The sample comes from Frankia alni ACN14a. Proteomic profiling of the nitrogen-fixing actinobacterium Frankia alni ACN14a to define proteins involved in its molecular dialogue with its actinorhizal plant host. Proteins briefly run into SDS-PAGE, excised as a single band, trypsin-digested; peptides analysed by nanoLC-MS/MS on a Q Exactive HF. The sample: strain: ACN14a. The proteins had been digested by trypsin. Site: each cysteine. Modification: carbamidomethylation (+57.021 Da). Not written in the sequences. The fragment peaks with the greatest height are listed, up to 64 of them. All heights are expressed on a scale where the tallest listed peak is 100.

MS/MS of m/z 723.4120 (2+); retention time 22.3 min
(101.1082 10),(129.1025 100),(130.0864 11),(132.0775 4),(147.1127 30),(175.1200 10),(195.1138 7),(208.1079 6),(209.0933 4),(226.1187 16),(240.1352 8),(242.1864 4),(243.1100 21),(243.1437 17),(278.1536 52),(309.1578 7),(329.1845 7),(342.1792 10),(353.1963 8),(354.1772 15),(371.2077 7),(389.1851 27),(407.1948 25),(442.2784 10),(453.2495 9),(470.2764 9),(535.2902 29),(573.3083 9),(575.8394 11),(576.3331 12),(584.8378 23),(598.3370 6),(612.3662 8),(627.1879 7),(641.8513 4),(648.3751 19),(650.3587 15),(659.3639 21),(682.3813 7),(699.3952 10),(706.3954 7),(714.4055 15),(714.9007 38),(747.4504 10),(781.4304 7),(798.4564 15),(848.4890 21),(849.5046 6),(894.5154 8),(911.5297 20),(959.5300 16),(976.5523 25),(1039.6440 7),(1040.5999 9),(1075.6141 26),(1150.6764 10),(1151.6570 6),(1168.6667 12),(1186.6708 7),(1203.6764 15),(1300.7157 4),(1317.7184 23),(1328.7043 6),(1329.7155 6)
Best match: KNQVQTVIKEMK (high, 99%)
Molecular formula: C62H112N18O19S
Calculated monoisotopic mass: 1444.8072 Da
Intensity explained: 84%
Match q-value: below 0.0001
Observed mass: 1444.809 Da
Identified fragments: a1 (101.1082); y1-H2O (129.1025); y1-NH3 (130.0864); y1 (147.1127); b2-NH3 (226.1187); internal IK (242.1864); internal NQ (243.1100); b2 (243.1437); y2 (278.1536); internal VQT (329.1845); internal NQV (342.1792); b3-H2O (353.1963); b3-NH3 (354.1772); b3 (371.2077); y3-H2O (389.1851); y3 (407.1948); a4 (442.2784); b4-NH3 (453.2495); b4 (470.2764); y4 (535.2902); b10-H2O++ (575.8394); b10-NH3++ (576.3331); b10++ (584.8378); b5 (598.3370); b11-NH3++ (641.8513); y5 (648.3751); b11++ (650.3587); y11++ (659.3639); precursor-H2O++ (714.4055); precursor-NH3++ (714.9007); y6 (747.4504); b7-NH3 (781.4304); b7 (798.4564); y7 (848.4890); b8-NH3 (894.5154); b8 (911.5297); y8-NH3 (959.5300); y8 (976.5523); y9 (1075.6141); b10-NH3 (1151.6570); b10 (1168.6667); y10 (1203.6764); y11 (1317.7184)